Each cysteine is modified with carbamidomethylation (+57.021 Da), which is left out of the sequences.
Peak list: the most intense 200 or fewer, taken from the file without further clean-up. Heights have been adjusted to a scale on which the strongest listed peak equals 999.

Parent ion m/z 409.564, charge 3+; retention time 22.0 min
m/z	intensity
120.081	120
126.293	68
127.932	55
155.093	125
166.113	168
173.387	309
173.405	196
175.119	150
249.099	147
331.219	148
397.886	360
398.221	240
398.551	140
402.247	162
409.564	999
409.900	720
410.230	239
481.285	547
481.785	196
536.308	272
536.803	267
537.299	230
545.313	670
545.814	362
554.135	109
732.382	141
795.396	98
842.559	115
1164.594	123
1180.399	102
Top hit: HQLVGVFDRR
Posterior probability: 90%
Mods: none | Chemical formula: C54H87N19O14 | Calculated mass: 1225.6680 Da | Share of listed intensity explained: 61% | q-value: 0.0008 | Source protein: Anthranilate phosphoribosyltransferase (trpD, A0A0D8FU01) | Species: Ferrimicrobium acidiphilum | Measured neutral mass: 1225.670 Da
Assigned peaks: 120.081 (imm. F), 166.113 (y_2^2+), 175.119 (y_1), 249.099 (b_2-17), 331.219 (y_2), 409.564 (parent^3+), 409.900 (parent^3+ isotope), 481.285 (y_8^2+), 481.785 (y_8^2+ isotope), 536.308 (y_9-18^2+), 545.313 (y_9^2+), 545.814 (y_9^2+ isotope), 732.382 (y_6-17)

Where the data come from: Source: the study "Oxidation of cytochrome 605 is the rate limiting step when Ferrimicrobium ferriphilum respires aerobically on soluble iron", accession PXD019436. Species of origin: Ferrimicrobium acidiphilum DSM 19497. Conditions of this sample: run type: fraction series; strain: DSM 19497; material: cells; fraction: basic reverse phase fraction 10. Digestion of the proteins employed trypsin. MS/MS on Orbitrap Fusion, fragmentation by HCD.